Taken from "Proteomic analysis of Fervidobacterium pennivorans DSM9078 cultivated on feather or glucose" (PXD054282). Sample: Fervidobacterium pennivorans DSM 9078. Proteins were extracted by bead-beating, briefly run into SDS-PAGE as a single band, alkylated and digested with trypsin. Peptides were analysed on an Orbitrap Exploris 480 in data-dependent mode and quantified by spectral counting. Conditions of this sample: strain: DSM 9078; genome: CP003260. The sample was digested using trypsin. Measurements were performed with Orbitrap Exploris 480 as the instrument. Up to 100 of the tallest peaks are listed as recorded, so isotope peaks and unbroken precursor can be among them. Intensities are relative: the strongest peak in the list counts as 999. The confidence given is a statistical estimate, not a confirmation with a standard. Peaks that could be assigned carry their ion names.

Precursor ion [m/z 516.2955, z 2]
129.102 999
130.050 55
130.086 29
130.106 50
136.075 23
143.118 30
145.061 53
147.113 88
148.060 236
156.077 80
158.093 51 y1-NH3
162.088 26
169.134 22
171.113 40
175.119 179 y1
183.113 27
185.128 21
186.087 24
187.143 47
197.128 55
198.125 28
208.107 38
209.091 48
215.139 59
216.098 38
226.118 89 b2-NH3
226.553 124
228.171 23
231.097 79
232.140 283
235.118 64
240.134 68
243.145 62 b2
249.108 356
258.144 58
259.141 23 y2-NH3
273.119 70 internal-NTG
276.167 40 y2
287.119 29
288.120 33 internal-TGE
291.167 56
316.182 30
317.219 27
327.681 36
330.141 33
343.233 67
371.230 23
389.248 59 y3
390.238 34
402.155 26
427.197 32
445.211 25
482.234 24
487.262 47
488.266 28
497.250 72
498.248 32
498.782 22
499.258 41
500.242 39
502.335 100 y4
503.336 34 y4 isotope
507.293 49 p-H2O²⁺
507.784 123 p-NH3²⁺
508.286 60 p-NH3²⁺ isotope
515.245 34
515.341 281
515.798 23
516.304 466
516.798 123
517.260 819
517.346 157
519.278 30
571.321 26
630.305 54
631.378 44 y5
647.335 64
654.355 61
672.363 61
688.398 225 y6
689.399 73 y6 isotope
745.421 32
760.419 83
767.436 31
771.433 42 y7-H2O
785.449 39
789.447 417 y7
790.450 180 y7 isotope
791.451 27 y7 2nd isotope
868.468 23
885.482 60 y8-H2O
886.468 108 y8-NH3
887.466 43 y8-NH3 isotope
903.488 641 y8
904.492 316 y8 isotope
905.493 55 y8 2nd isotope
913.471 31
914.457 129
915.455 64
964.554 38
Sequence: KNTGEIITR, probability 0.99
Formula: C43H78N14O15
Intensity explained: 33%
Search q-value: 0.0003
Observed mass: 1030.576 Da
Residues whose order the peaks leave open: none